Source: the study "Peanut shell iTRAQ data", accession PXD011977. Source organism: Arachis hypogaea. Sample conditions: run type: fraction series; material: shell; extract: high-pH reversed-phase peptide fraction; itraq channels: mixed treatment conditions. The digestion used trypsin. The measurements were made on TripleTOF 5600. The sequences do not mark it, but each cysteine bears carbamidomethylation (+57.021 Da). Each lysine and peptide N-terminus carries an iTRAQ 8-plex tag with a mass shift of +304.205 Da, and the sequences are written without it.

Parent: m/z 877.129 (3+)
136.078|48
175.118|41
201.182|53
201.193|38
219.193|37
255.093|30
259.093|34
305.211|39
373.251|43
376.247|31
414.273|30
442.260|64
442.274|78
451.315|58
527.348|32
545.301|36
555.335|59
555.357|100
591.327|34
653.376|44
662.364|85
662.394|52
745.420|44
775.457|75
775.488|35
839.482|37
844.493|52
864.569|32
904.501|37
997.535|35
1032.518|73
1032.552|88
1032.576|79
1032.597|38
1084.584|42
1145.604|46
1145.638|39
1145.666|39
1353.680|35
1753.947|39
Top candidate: SGAAAIEQLSEALSASSVSDK [90%]
Mods: only the fixed ones
Elemental formula: C97[13C]14H189N29[15N]2O41
Theoretical neutral mass: 2628.4068 Da
Explained intensity: 32%
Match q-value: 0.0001
Precursor neutral mass: 2628.365 Da
Order not fixed by the main ion series: S1-A4, S10-L13, A15-S16, S17-V18, S19-D20
Fragment assignments: 1032.552 b8; 662.364 b5; 775.457 b6; 451.315 y1; 653.376 y3; 1084.584 y8; 1145.638 b9; 305.211 intact tag; 904.501 b7; 839.482 y5; 997.535 y7; 591.327 b4